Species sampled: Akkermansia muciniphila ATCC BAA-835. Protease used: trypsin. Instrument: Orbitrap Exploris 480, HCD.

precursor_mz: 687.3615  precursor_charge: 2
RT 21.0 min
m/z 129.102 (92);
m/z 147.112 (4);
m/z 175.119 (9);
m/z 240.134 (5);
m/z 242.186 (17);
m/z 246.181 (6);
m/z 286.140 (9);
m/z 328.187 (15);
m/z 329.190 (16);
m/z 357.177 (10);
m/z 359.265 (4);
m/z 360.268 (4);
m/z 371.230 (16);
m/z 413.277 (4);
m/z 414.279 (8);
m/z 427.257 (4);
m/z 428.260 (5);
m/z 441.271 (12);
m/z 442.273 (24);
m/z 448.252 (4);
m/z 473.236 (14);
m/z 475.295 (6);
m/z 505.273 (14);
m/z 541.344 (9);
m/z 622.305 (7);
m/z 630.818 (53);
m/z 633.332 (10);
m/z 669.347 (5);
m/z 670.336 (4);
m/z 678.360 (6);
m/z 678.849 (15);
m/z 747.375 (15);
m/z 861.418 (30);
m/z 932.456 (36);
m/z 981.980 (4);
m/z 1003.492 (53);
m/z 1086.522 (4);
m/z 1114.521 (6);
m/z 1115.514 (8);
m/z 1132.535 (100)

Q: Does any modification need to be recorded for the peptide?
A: No modification to report.

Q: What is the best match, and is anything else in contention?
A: IKEAANNQGSSVR [very strong, 99%]

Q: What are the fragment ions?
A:
175.119: y1
242.186: b2
371.230: b3
448.252: y4
505.273: y5
622.305: y12-NH3^2
630.818: y12^2
633.332: y6
678.360: p-H2O^2
678.849: p-NH3^2
747.375: y7
861.418: y8
932.456: y9
1003.492: y10
1114.521: y11-H2O
1115.514: y11-NH3
1132.535: y11

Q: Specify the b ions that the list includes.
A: b2 and b3.

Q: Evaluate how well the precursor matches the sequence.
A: Computed m/z 687.3602, giving +1.9 ppm error.